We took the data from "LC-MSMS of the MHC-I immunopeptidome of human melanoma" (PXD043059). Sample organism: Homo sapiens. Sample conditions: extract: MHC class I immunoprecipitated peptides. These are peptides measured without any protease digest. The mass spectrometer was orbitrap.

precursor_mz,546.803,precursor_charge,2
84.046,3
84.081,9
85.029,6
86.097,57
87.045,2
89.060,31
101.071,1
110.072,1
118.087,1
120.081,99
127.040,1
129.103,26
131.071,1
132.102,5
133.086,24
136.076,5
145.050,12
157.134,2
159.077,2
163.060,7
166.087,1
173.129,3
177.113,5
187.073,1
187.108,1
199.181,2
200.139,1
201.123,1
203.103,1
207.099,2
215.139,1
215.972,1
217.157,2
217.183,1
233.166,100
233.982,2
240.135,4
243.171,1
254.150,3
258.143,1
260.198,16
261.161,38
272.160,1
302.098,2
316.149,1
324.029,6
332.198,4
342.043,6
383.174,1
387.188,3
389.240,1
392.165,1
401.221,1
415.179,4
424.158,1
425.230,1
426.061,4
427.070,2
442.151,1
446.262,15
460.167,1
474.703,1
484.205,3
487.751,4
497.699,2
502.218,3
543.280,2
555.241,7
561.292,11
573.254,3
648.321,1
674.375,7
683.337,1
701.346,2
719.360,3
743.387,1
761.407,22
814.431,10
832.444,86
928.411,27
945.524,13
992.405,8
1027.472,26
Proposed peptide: FLASLDGEKL
How sure: 99%
Calculated monoisotopic mass: 1091.5863 Da
Bond coverage: 9 of 9
Species: Homo sapiens
Precursor neutral mass: 1091.591 Da
Order taken from the database: none
Ion assignments: 84.05 [E-H2O immonium], 84.08 [K-NH3 immonium], 86.10 [L/I immonium], 120.08 [F immonium], 132.10 [y1], 159.08 [internal AS], 173.13 [internal SL-CO], 187.07 [internal GE], 201.12 [internal SL], 233.17 [a2], 240.14 [internal EK-H2O], 243.17 [y2-NH3], 254.15 [internal LAS-H2O], 258.14 [internal EK], 260.20 [y2], 261.16 [b2], 272.16 [internal LAS], 302.10 [internal DGE], 316.15 [internal SLD], 332.20 [b3], 387.19 [internal ASLD], 389.24 [y3], 401.22 [b4-H2O], 446.26 [y4], 543.28 [y5-H2O], 561.29 [y5], 674.38 [y6], 761.41 [y7], 814.43 [y8-H2O], 832.44 [y8], 945.52 [y9]